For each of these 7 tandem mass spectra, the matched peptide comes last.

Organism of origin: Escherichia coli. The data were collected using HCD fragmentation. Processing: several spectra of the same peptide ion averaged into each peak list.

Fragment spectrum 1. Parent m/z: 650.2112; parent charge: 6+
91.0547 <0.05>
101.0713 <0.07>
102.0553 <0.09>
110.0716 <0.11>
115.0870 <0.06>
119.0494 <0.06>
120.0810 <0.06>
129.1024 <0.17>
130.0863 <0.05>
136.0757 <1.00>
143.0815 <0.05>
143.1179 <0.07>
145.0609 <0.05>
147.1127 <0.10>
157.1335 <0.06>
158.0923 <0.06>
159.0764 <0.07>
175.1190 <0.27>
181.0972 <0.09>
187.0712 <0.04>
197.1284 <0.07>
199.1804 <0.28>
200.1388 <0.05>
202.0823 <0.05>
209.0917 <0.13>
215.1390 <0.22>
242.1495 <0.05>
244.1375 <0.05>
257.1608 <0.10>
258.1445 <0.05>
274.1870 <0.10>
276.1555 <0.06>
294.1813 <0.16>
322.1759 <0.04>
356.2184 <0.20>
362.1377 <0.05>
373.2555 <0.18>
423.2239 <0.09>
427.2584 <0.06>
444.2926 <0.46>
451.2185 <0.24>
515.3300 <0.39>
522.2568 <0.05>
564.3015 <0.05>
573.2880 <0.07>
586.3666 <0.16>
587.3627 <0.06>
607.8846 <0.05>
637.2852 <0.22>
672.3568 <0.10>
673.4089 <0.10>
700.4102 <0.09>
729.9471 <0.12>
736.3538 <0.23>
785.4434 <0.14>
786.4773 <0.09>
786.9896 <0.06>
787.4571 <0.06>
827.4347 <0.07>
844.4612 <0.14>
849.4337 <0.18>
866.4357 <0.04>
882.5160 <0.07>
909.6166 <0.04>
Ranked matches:
1. ILELAKKIPAHMIIIASHRPDITTYLLGSNAAAVVR (probable, 90%)
Ions assigned: 102.0553: Imm-E; 110.0716: Imm-H; 115.0870: int AA-CO; 136.0757: Imm-Y; 143.0815: int AA; 145.0609: int GS; 158.0923: y1-NH3; 159.0764: int AS; 175.1190: y1; 197.1284: int IT-H2O; 199.1804: a2; 200.1388: int AK; 202.0823: int SN; 215.1390: int IT; 242.1495: int AAV; 257.1608: y2-NH3; 258.1445: int LGS; 274.1870: y2; 356.2184: b3; 373.2555: y3; 427.2584: int LELA; 444.2926: y4; 515.3300: y5; 586.3666: y6; 587.3627: y6 isotope; 607.8846: b11++; 673.4089: b12++; 700.4102: y7; 729.9471: b13++; 827.4347: y9-NH3; 844.4612: y9; 909.6166: b8

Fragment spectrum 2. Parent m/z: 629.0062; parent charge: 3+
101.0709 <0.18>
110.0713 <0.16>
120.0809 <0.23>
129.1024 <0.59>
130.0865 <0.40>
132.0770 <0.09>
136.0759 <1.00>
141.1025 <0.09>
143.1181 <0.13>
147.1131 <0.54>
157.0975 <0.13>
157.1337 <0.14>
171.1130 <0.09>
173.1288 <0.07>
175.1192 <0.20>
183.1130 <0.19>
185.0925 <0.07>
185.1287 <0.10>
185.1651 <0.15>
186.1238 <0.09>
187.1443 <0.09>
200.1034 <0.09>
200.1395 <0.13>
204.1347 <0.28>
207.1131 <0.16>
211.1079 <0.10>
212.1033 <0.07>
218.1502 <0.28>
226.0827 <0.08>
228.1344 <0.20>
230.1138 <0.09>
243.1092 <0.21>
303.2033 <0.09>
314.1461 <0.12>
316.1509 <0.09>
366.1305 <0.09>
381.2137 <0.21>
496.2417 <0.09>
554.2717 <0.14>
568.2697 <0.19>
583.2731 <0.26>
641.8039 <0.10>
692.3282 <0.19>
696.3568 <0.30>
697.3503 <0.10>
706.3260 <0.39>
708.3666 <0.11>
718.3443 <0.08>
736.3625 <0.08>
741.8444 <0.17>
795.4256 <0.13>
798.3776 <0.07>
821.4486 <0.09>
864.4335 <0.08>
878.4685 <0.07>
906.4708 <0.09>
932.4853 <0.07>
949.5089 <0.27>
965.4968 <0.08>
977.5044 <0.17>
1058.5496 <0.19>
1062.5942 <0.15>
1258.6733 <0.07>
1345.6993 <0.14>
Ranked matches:
1. INQALSSIGALVLSDYAK with a sodium ion in place of a proton (+21.982 Da); the site is not settled (probable, 90%)
Ions assigned: 101.0709: Imm-Q; 129.1024: y1-H2O; 130.0865: y1-NH3; 136.0759: Imm-Y; 147.1131: y1; 200.1395: a2; 211.1079: b2-NH3; 218.1502: y2; 228.1344: b2; 314.1461: int NQA; 381.2137: y3; 697.3503: b7-NH3; 718.3443: y6; 1058.5496: y10; 1258.6733: y12; 1345.6993: y13

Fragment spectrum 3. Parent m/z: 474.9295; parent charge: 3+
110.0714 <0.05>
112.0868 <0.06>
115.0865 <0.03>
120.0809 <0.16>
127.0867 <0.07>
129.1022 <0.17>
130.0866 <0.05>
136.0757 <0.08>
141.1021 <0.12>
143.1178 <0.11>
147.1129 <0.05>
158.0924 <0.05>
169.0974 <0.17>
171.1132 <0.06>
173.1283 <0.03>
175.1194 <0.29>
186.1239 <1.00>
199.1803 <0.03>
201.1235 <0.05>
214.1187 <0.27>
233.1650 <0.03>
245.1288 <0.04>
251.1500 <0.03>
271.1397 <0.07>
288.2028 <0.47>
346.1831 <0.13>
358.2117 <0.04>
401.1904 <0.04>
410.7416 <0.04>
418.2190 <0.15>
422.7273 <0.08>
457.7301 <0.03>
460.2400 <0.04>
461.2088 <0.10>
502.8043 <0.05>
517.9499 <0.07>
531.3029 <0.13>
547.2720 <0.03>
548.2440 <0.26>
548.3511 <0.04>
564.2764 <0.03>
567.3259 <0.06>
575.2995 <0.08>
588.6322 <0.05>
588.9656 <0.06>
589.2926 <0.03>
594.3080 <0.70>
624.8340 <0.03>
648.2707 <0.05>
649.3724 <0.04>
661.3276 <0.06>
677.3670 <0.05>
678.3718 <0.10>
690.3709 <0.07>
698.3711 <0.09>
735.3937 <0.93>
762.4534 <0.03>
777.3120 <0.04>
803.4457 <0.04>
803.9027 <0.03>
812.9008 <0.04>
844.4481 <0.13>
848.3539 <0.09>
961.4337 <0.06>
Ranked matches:
1. IKYPFLLSN[+0.9840]GNR (secure, 98%)
Ions assigned: 112.0868: Imm-R-NH3; 120.0809: Imm-F; 136.0757: Imm-Y; 158.0924: y1-NH3; 175.1194: y1; 346.1831: y3; 461.2088: y4; 548.2440: y5; 624.8340: b11++; 649.3724: b5; 661.3276: y6; 762.4534: b6

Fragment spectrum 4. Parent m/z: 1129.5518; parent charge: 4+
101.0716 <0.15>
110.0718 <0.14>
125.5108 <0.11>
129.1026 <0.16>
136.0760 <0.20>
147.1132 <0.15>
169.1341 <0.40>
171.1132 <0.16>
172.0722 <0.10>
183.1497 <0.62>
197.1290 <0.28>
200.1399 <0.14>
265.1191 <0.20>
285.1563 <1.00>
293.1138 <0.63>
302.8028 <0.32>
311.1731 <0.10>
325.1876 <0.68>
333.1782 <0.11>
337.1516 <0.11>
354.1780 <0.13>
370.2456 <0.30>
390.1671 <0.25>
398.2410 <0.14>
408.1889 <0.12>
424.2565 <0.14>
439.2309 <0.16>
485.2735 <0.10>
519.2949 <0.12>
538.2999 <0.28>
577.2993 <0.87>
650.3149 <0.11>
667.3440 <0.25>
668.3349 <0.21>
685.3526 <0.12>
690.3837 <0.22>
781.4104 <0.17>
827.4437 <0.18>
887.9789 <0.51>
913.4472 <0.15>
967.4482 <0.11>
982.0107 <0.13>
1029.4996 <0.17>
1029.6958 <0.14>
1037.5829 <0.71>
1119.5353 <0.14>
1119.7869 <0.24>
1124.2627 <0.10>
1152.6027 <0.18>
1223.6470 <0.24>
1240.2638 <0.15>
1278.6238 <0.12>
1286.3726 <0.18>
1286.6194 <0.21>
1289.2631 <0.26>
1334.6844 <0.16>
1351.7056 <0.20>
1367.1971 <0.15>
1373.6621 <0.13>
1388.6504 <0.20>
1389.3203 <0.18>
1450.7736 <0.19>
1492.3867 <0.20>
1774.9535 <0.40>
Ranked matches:
1. IGNLSAEINC[+57.0215]EAC[+57.0215]AVSHQVNVSAQGMPVQVQADPLHLPFADK (probable, 90%)
Ions assigned: 101.0716: Imm-Q; 110.0718: Imm-H; 129.1026: y1-H2O; 147.1132: y1; 169.1341: int PV-CO; 171.1132: b2; 172.0722: int GN; 197.1290: int PV; 285.1563: b3; 325.1876: int PVQ; 333.1782: y3; 370.2456: a4; 398.2410: b4; 424.2565: int PVQV; 485.2735: b5; 519.2949: y9++; 538.2999: b6-H2O; 577.2993: y5; 667.3440: b7-H2O; 685.3526: b7; 690.3837: y6; 781.4104: b8-NH3; 827.4437: y7; 887.9789: y16++; 982.0107: y18++; 1037.5829: y9; 1152.6027: y10; 1223.6470: y11; 1334.6844: y12-NH3; 1351.7056: y12; 1450.7736: y13; 1774.9535: y16

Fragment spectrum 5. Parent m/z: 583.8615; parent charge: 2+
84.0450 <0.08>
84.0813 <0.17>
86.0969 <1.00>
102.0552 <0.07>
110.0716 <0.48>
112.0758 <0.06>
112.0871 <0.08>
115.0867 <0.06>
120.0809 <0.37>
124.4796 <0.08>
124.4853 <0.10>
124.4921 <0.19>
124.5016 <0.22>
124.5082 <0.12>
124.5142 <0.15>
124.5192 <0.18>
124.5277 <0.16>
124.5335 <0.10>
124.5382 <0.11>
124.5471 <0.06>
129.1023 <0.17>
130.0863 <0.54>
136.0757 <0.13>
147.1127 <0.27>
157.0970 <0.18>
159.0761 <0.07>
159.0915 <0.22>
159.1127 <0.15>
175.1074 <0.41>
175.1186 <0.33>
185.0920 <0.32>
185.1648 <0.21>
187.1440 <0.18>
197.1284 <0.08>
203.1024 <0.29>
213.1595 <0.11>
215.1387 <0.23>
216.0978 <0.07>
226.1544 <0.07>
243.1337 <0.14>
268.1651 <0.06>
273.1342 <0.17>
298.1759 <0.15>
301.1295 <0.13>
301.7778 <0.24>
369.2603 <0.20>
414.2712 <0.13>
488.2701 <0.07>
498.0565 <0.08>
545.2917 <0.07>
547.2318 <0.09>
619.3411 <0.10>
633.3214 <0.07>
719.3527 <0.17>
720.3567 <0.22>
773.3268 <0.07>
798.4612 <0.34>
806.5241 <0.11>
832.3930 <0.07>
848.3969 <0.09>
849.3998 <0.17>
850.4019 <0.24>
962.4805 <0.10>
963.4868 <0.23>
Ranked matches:
1. IVRPVAVAWR (probable, 90%)
Ions assigned: 86.0969: Imm-L/I; 112.0871: Imm-R-NH3; 159.0915: Imm-W; 175.1186: y1; 185.1648: a2; 213.1595: b2; 268.1651: int PVA; 369.2603: b3; 798.4612: y7; 806.5241: b8

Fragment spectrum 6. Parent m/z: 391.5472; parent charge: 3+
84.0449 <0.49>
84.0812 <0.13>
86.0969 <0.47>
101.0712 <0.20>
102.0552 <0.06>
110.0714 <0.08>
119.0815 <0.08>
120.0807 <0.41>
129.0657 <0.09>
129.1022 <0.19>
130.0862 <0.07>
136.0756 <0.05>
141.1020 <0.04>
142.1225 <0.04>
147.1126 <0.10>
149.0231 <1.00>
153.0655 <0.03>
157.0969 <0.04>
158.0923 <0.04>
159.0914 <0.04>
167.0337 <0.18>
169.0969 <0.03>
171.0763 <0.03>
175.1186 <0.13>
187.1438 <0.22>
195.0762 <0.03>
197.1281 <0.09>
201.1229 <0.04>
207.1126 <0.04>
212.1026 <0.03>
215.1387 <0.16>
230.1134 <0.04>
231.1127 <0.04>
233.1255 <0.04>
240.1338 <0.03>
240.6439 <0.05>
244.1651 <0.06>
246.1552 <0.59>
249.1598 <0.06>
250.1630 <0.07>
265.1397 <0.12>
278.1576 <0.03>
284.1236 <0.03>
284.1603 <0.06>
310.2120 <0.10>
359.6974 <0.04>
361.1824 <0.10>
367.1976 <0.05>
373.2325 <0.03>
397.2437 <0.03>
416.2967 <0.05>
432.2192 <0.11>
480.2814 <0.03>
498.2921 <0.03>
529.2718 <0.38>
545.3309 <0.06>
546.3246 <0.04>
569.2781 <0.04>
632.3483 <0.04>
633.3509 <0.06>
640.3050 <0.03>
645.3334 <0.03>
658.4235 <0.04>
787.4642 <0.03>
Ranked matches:
1. ITLSTQPADAR (secure, 99%)
Ions assigned: 84.0449: Imm-Q-NH3; 86.0969: Imm-L/I; 101.0712: Imm-Q; 158.0923: y1-NH3; 175.1186: y1; 187.1438: a2; 197.1281: b2-H2O; 215.1387: b2; 246.1552: y2; 265.1397: y5++; 284.1236: int PAD; 310.2120: b3-H2O; 361.1824: y3; 397.2437: b4-H2O; 432.2192: y4; 498.2921: b5-H2O; 529.2718: y5; 640.3050: y6-NH3

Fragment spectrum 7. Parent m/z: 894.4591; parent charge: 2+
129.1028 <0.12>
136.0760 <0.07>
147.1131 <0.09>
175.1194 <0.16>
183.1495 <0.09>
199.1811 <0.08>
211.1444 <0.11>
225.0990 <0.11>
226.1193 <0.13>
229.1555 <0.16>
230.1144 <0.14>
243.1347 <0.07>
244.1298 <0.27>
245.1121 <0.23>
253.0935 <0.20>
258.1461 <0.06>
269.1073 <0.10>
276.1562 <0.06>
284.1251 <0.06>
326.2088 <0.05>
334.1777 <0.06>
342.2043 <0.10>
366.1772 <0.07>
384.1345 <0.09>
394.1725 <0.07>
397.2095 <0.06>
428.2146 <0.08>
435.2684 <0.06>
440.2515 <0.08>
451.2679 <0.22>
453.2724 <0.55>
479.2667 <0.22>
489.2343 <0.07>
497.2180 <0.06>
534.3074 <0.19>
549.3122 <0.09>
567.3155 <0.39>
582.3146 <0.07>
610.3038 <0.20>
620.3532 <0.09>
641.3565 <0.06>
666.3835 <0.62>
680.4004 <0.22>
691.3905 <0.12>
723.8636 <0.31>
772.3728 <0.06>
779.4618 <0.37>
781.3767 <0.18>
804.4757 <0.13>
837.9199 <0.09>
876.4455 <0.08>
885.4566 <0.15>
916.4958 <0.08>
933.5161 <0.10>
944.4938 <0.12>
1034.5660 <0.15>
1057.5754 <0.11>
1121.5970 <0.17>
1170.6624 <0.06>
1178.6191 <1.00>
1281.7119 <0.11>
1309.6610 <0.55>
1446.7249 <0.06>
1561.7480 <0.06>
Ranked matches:
1. ILDHMGSTELAANLFR (secure, 99%)
Ions assigned: 175.1194: y1; 199.1811: a2; 225.0990: int DH-CO; 243.1347: int EL; 253.0935: int DH; 269.1073: int HM; 342.2043: b3; 366.1772: int LDH; 384.1345: int DHM; 435.2684: y3; 451.2679: a4; 479.2667: b4; 497.2180: int LDHM; 549.3122: y4; 582.3146: a5; 610.3038: b5; 620.3532: y5; 691.3905: y6; 723.8636: y13++; 772.3728: y14-H2O++; 781.3767: y14++; 804.4757: y7; 837.9199: y15++; 885.4566: p-H2O++; 916.4958: y8-NH3; 933.5161: y8; 1034.5660: y9; 1121.5970: y10; 1178.6191: y11; 1309.6610: y12; 1446.7249: y13; 1561.7480: y14